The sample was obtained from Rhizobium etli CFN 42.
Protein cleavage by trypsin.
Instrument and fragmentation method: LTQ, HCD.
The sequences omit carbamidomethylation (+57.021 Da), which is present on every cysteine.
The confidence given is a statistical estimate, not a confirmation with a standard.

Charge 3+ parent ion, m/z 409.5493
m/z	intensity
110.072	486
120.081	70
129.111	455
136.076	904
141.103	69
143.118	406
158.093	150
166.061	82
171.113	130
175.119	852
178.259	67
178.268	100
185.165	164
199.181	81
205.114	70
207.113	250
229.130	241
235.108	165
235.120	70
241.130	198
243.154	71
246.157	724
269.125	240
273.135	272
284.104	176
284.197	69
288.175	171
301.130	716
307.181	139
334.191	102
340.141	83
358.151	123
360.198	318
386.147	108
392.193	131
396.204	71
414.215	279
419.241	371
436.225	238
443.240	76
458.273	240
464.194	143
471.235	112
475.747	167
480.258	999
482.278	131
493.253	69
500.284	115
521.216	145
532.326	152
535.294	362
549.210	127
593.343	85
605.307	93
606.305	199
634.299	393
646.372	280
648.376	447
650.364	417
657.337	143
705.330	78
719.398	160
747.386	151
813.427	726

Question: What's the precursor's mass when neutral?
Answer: That works out to 1225.626 Da: (m/z − 1.00728) × 3.

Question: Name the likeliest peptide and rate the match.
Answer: LYHYGLAYAR
Confidence: 99%

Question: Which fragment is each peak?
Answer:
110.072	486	imm H
120.081	70	unassigned
129.111	455	unassigned
136.076	904	imm Y
141.103	69	unassigned
143.118	406	int(GL-CO)
158.093	150	y1-NH3
166.061	82	unassigned
171.113	130	int(GL)
175.119	852	y1
178.259	67	unassigned
178.268	100	unassigned
185.165	164	unassigned
199.181	81	unassigned
205.114	70	y3++
207.113	250	int(AY-CO)
229.130	241	y2-NH3
235.108	165	int(AY)
235.120	70	unassigned
241.130	198	unassigned
243.154	71	unassigned
246.157	724	y2
269.125	240	unassigned
273.135	272	int(YH-CO)
284.104	176	unassigned
284.197	69	unassigned
288.175	171	unassigned
301.130	716	int(YH)
307.181	139	unassigned
334.191	102	unassigned
340.141	83	unassigned
358.151	123	int(HYG)
360.198	318	unassigned
386.147	108	unassigned
392.193	131	y3-NH3
396.204	71	b3-H2O
414.215	279	b3
419.241	371	unassigned
436.225	238	unassigned
443.240	76	unassigned
458.273	240	unassigned
464.194	143	int(YHY)
471.235	112	int(HYGL)
475.747	167	y8++
480.258	999	y4
482.278	131	unassigned
493.253	69	unassigned
500.284	115	unassigned
521.216	145	int(YHYG)
532.326	152	unassigned
535.294	362	unassigned
549.210	127	unassigned
593.343	85	y5
605.307	93	unassigned
606.305	199	a5
634.299	393	b5
646.372	280	unassigned
648.376	447	unassigned
650.364	417	y6
657.337	143	unassigned
705.330	78	unassigned
719.398	160	unassigned
747.386	151	b6
813.427	726	y7

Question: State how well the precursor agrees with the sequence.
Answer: Theoretical m/z 409.5487; mass error +1.4 ppm.

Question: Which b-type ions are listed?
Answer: b3, b5 and b6.

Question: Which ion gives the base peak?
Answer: The peak at m/z 480.258 comes from y4, that is, the last 4 residues (AYAR), charge 1+.